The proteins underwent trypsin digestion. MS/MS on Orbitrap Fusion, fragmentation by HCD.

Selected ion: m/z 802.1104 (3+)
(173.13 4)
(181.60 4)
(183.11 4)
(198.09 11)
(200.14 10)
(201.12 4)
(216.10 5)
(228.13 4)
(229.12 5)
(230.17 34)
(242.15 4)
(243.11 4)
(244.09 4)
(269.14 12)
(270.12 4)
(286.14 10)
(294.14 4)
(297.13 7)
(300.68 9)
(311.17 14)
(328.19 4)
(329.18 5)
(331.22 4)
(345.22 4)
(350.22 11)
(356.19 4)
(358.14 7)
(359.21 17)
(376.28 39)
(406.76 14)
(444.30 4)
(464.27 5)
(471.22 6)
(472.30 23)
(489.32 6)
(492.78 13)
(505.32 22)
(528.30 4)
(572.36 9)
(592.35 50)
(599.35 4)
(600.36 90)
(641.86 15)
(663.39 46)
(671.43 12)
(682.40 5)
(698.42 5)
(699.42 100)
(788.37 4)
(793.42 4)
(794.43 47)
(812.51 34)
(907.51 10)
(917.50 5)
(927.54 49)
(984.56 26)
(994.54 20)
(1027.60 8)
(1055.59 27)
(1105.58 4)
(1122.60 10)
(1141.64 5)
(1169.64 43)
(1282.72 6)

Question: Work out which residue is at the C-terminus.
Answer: K, that is, lysine.

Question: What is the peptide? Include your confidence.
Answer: [TMT6plex]-ELQVLDGANIQSIMASEK[TMT6plex], 0.99

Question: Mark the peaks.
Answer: internal-SI-CO = 173.13; internal-SI-H2O = 183.11; internal-QS-H2O = 198.09; internal-QV-CO = 200.14; internal-SI = 201.12; internal-QS = 216.10; internal-QV = 228.13; internal-LD = 229.12; tag ion = 230.17; internal-LQ = 242.15; internal-GAN = 243.11; internal-DGA = 244.09; internal-LDG = 286.14; internal-IQS-H2O = 311.17; internal-VLD = 328.19; internal-IQS = 329.18; a1 = 331.22; internal-NIQ = 356.19; internal-DGAN = 358.14; b1 = 359.21; y1 = 376.28; a2 = 444.30; b2 = 472.30; y2 = 505.32; a3 = 572.36; y3 = 592.35; b3 = 600.36; y4 = 663.39; a4 = 671.43; b4-NH3 = 682.40; b4 = 699.42; y5 = 794.43; b5 = 812.51; y6 = 907.51; b6 = 927.54; b7 = 984.56; y7 = 994.54; a8 = 1027.60; b8 = 1055.59; y8-NH3 = 1105.58; y8 = 1122.60; a9 = 1141.64; b9 = 1169.64; b10 = 1282.72

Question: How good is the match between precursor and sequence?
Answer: m/z calculated: 802.1101. Resulting error: +0.4 ppm.

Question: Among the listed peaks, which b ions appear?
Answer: b1, b2, b3, b4, b5, b6, b7, b8, b9 and b10.